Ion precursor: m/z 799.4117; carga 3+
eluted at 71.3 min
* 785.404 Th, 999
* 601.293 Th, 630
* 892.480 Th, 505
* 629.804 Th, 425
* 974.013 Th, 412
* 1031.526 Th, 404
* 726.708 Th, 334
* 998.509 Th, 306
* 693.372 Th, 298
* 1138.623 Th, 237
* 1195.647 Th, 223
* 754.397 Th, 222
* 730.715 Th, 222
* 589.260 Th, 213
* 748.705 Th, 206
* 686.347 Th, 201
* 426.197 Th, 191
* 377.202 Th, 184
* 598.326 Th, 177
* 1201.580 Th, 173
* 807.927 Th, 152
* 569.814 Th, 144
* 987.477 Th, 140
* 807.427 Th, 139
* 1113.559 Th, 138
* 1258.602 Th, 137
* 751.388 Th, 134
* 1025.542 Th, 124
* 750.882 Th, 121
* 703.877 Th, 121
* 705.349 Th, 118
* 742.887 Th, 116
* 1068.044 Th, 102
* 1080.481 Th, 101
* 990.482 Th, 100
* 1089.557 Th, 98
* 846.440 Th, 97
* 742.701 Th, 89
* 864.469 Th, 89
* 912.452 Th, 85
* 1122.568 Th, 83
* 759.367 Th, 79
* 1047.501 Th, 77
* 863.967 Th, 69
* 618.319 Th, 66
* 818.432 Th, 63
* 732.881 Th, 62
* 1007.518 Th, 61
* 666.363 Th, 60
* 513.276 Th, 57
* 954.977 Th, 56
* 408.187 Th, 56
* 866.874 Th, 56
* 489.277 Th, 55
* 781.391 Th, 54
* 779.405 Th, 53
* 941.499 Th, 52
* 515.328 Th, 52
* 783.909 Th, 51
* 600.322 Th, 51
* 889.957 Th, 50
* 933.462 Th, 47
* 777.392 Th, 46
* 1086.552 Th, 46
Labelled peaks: 601.293 y12²⁺, 629.804 y13²⁺, 726.708 y21³⁺, 1138.623 b10, 1195.647 b11, 686.347 y14²⁺, 598.326 b11²⁺, 1201.580 y12, 569.814 b10²⁺, 1258.602 y13, 1025.542 b9, 703.877 b14²⁺, 705.349 y6, 742.887 y15²⁺, 1068.044 b21²⁺, 990.482 y9, 1089.557 y21²⁺, 846.440 b17²⁺, 912.452 b8, 1047.501 y10, 618.319 y5, 818.432 y7, 666.363 b13-H2O²⁺, 513.276 b9²⁺, 489.277 y4, 781.391 b16-NH3²⁺, 783.909 y16-NH3²⁺, 889.957 b18²⁺, 933.462 y8
Possible identities: {"FAPQ(deam)RDPVLLGPGGGDLSENISR": 0.75}

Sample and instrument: Experimental condition: organism: acid mine drainage microbial community; material: biofilm; time: time point 0; setting: laboratory bioreactor, 40 °C, aerobic. Digestion was done with trypsin. Recorded with CID fragmentation (instrument: LTQ Orbitrap Velos).